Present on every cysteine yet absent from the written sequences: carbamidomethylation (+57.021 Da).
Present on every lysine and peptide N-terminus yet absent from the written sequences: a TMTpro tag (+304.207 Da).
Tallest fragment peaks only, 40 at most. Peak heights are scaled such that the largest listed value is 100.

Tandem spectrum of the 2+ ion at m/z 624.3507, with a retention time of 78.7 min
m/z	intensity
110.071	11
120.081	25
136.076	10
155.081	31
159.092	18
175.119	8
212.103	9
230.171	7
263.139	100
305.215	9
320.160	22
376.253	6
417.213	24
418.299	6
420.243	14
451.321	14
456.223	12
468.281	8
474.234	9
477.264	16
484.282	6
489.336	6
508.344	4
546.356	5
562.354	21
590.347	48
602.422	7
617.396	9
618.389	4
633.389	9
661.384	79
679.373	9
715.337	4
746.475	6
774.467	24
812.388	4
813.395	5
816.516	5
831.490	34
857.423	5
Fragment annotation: y2 = 263.139, y3 = 320.160, y4 = 417.213, y5 = 474.234, b1 = 420.243, b2 = 477.264, b3 = 590.347, b4 = 661.384, b5 = 774.467, b6 = 831.490, a3 = 562.354, a4 = 633.389, a5 = 746.475, int(GP) = 155.081, int(GPG) = 212.103, F immonium = 120.081, tag ion = 305.215
Sequence: DGLALGPGPF (almost certain, 99%)
Modified residues: only the fixed ones
Elemental formula: C52[13C]7H91N11[15N]2O16
Calculated mass: 1246.6882 Da
Precursor error: -1.1 ppm
Intensity explained: 73%
Backbone bonds with an ion: 8 of 9
Source protein: Haloacid dehalogenase-like hydrolase domain-containing protein 2 (HDHD2, Q9H0R4)
Taxon: Homo sapiens
Neutral mass: 1246.687 Da
Cleavage: one end was not made by the enzyme
Order not fixed by the main ion series: P9-F10

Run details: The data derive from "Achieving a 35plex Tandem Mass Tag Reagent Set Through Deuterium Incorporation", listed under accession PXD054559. Sample origin: Homo sapiens. Peptides were generated by digestion with trypsin. MS/MS fragmentation: HCD.